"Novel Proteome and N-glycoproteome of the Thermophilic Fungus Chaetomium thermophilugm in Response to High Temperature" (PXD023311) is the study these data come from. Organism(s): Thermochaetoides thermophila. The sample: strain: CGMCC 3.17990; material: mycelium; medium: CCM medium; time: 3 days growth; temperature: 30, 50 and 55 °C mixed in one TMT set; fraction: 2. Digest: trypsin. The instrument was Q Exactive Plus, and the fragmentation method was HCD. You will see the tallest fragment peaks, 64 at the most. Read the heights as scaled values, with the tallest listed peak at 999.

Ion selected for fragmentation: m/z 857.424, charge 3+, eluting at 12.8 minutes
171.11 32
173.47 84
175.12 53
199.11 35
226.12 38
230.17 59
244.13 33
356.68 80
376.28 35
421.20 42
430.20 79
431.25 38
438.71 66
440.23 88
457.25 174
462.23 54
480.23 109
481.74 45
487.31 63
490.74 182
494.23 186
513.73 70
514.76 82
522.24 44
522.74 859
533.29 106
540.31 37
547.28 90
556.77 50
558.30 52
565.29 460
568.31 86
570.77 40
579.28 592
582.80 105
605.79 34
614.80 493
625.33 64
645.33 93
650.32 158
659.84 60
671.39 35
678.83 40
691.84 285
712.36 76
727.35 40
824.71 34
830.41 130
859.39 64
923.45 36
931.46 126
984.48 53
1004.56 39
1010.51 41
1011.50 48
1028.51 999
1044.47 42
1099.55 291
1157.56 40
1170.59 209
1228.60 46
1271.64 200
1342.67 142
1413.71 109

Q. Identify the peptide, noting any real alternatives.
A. [+229.1629]-NSHGSM[+15.9949]QGLAATAAPTGQSTPGQR
Probability correct: 99%

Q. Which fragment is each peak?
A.
175.12: y1
457.25: y4
558.30: y5
645.33: y6
830.41: y8
931.46: y9
1028.51: y10
514.76: y10++
1099.55: y11
1170.59: y12
1271.64: y13
1342.67: y14
1413.71: y15
431.25: b2
568.31: b3
625.33: b4
712.36: b5
356.68: b5++
859.39: b6
430.20: b6++
494.23: b7++
1044.47: b8
522.74: b8++
1157.56: b9
579.28: b9++
1228.60: b10
614.80: b10++
650.32: b11++
440.23: y4-NH3
1010.51: y10-H2O
421.20: b6-H2O++
923.45: b7-CH4SO
513.73: b8-H2O++
570.77: b9-NH3++
605.79: b10-H2O++
691.84: b12-H2O++
727.35: b13-H2O++
540.31: a3
171.11: GL internal
199.11: PT internal
226.12: AAT-H2O internal
244.13: AAT internal
230.17: intact tag